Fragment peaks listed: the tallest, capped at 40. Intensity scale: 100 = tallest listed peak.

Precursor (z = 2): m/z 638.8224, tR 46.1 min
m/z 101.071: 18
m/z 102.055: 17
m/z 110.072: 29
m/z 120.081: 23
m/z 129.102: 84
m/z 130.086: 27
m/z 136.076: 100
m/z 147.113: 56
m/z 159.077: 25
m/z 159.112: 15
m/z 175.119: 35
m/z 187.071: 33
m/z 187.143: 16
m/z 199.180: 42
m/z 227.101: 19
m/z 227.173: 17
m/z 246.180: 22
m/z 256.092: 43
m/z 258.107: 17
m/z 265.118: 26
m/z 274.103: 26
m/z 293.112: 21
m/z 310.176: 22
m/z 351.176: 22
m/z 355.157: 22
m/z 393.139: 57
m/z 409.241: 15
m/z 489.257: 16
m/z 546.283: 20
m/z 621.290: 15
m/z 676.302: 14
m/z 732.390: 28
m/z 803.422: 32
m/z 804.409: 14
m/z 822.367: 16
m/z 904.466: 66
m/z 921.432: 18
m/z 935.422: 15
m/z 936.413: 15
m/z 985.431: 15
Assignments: 147.11 (y1 +K), 546.28 (y5), 732.39 (y7 +SV), 803.42 (y8 +A), 904.47 (y9 +T), 187.07 (b2 +DA), 274.10 (b3 +S), 129.10 (y1-H2O), 130.09 (y1-NH3), 256.09 (b3-H2O), 355.16 (b4-H2O), 159.08 (a2), 102.06 (imm(E))
Leading candidate: DASVTASVVENGK [very strong, 99%]
Calculated mass: 1275.6307 Da
Bond coverage: 7 of 12

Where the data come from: The enzyme used for digestion was trypsin.